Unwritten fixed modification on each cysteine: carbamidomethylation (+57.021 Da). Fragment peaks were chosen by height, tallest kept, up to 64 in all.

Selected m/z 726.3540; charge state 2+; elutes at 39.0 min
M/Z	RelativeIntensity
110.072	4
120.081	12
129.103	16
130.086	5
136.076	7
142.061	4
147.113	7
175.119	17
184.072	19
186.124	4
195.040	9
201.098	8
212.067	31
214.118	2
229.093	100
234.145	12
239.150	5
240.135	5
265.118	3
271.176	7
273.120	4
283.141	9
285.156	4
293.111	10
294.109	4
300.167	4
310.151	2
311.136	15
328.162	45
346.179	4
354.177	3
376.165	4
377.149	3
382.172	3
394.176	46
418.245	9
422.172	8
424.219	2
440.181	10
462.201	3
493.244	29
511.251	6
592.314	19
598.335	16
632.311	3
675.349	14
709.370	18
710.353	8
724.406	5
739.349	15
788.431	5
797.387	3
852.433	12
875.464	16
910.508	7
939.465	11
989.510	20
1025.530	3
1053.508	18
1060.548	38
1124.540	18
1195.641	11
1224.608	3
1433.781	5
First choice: NNVANSLM[+15.9949]VVCSK - secure, 99%
Modifications: oxidation on M8 | Intensity explained: 70% | Bonds covered: 11 of 12 | Protein: Ornithine carbamoyltransferase (argI, A0A0B7GUI7) | Measured neutral mass: 1450.693 Da | Order taken from the database: none
Marked peaks: y1 147.113, y2 234.145, y3 394.176, y4 493.244, y5 592.314, y6 739.349, y7 852.433, y8 939.465, y9 1053.508, y10 1124.540, b2 229.093, b3 328.162, y1-H2O 129.103, y1-NH3 130.086, y3-H2O 376.165, y3-NH3 377.149, y6-CH4SO 675.349, y7-CH4SO 788.431, y8-CH4SO 875.464, y9-CH4SO 989.510, y10-CH4SO 1060.548, b2-NH3 212.067, b3-H2O 310.151, b3-NH3 311.136, b4-NH3 382.172, a2 201.098, a3 300.167, int NV-CO 186.124, int NV 214.118, int ANS 273.120, int NVA 285.156, int M[+15.9949]VV 346.179, int NSLM[+15.9949] 462.201

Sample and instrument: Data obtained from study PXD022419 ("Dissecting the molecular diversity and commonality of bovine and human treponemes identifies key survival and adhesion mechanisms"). Conditions of this sample: organism: Treponema phagedenis; material: cell pellet. Enzyme used for proteolysis: trypsin. The data come from Q Exactive.